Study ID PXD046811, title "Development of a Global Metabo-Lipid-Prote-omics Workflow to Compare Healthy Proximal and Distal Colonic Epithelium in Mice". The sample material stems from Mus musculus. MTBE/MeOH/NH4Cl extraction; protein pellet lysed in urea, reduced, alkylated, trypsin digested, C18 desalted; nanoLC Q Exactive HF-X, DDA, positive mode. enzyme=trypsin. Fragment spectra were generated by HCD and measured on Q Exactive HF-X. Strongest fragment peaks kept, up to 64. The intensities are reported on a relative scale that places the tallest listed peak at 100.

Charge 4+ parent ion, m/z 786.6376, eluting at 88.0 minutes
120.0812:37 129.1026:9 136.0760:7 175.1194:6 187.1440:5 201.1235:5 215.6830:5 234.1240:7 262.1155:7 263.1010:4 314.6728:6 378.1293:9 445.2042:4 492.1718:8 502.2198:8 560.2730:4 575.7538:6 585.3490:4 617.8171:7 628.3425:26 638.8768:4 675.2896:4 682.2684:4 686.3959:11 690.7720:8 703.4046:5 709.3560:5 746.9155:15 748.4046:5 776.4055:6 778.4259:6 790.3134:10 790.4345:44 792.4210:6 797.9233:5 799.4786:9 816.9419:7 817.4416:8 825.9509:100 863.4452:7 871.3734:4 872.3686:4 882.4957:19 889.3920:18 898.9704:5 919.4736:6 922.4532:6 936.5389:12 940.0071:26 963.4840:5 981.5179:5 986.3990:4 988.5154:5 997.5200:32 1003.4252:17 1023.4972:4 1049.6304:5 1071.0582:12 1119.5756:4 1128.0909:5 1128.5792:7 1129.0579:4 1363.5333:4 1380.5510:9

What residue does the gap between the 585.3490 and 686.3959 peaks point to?
A gap of 101.0469 fits threonine (T), residue mass 101.0477.

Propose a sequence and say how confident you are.
NSKETDDVNFDDIASSENLLHLTANRPK
Estimated confidence: 0.99

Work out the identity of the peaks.
y5 at 585.3490; y6 at 686.3959; y7 at 799.4786; y8 at 936.5389; y9 at 1049.6304; y11^2+ at 638.8768; y12^2+ at 703.4046; y13^2+ at 746.9155; y14^2+ at 790.4345; y15^2+ at 825.9509; y16^2+ at 882.4957; y17^2+ at 940.0071; y18^2+ at 997.5200; y19^2+ at 1071.0582; y20^2+ at 1128.0909; b5 at 560.2730; b6 at 675.2896; b7 at 790.3134; b8 at 889.3920; b8^2+ at 445.2042; b9 at 1003.4252; b9^2+ at 502.2198; b10^2+ at 575.7538; b12 at 1380.5510; b12^2+ at 690.7720; y1-H2O at 129.1026; y15-H2O^2+ at 816.9419; y15-NH3^2+ at 817.4416; y18-H2O^2+ at 988.5154; y20-NH3^2+ at 1119.5756; b8-H2O at 871.3734; b8-NH3 at 872.3686; b9-NH3 at 986.3990; b12-NH3 at 1363.5333; b12-NH3^2+ at 682.2684; internal FD at 263.1010; internal FDD at 378.1293; internal NFDD at 492.1718; Imm-F at 120.0812